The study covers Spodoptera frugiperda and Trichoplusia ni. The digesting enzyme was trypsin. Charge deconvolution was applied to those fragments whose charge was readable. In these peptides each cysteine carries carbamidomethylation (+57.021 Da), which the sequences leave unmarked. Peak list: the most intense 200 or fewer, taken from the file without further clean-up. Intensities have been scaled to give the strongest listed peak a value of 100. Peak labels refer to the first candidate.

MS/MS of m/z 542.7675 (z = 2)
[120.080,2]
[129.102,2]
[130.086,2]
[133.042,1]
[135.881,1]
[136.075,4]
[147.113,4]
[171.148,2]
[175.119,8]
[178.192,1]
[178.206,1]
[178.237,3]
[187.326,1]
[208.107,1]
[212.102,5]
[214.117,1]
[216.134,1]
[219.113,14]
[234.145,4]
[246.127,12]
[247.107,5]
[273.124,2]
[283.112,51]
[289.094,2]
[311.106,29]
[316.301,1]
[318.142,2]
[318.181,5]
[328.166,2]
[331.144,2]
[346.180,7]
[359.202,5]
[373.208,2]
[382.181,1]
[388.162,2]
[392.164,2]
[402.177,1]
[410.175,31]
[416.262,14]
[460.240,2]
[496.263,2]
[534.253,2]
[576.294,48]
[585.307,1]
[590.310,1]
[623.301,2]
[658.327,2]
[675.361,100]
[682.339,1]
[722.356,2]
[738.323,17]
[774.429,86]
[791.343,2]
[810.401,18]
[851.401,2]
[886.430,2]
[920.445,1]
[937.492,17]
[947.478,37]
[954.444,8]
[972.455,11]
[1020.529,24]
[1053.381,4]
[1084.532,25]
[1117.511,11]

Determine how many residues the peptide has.
It contains 9 residues.

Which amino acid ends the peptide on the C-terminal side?
Arginine, written R.

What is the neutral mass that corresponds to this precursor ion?
1083.520 Da = 2 × (m/z − 1.00728).

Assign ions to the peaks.
y1 at 175.119 | y4 at 416.262 | y5 at 576.294 | y6 at 675.361 | y7 at 774.429 | y8 at 937.492 | b2 at 311.106 | b3 at 410.175 | b2-CH4SO at 247.107 | b3-H2O at 392.164 | a2 at 283.112 | a3 at 382.181 | prec-NH3²⁺ at 534.253 | prec at 1084.532 | int CGA at 289.094 | imm C(cam) at 133.042 | imm Y at 136.075

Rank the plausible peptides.
M(ox)YVVCGAIR, very strong, 99%

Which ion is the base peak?
m/z 675.361 represents y6, namely the last 6 residues (VCGAIR), charge 1+.

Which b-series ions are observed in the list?
b2 and b3.

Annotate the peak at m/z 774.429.
The signal at m/z 774.429 corresponds to y7, namely the last 7 residues (VVCGAIR), charge 1+.